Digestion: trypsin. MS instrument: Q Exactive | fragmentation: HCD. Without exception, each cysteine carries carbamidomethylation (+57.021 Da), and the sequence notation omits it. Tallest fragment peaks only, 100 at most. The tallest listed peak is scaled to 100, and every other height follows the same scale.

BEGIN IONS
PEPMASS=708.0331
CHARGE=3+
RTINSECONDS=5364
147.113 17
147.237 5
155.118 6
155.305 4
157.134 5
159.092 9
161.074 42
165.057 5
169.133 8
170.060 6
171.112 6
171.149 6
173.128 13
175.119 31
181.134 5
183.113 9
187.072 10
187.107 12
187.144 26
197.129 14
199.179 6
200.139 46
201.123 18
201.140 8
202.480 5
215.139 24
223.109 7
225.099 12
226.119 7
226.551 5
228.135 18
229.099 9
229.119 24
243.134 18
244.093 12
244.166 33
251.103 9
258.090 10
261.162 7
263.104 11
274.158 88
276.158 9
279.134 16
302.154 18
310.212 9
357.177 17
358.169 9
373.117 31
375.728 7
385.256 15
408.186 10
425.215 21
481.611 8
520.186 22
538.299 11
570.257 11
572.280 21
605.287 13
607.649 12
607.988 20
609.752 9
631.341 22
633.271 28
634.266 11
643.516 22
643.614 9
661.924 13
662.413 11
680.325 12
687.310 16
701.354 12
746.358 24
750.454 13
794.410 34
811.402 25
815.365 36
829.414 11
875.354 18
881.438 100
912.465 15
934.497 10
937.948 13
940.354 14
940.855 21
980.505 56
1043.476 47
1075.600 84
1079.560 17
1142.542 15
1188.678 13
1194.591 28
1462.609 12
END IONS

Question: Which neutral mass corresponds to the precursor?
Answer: Applying (m/z − 1.00728) × 3 yields 2121.077 Da.

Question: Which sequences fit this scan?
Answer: HSSIFDQLDVVSYEEVVR (confidence 0.90)

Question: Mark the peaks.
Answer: 175.119 = y1, 225.099 = b2, 357.177 = internal-DQL, 408.186 = b7++, 425.215 = b4, 572.280 = b5, 631.341 = y5, 687.310 = b6, 746.358 = b13++, 794.410 = y6, 815.365 = b7, 881.438 = y7, 980.505 = y8, 1043.476 = b9, 1079.560 = y9, 1142.542 = b10, 1194.591 = y10

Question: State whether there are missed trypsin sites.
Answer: The peptide contains none.